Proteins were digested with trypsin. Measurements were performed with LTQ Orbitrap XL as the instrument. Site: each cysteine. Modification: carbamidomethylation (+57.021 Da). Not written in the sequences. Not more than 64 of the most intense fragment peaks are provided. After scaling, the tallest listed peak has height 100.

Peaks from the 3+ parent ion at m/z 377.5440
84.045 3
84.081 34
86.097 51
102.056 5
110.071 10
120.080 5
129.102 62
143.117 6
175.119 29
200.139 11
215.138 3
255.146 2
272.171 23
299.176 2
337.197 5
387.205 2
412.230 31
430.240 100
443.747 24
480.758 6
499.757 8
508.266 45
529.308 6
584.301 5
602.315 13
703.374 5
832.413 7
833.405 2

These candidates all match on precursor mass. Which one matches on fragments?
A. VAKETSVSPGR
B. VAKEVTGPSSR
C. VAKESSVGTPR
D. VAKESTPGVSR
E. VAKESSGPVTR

C.

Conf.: 0.99
Fragment matches: 175.12 y1+; 272.17 y2+; 430.24 y4+; 529.31 y5+; 703.37 y7+; 832.41 y8+; 480.76 y9++; 602.32 b6+; 255.15 y2-NH3+; 412.23 y4-H2O+; 584.30 b6-H2O+; 143.12 a2+; 200.14 int(AK); 84.05 imm(E-H2O); 84.08 imm(K-NH3); 102.06 imm(E)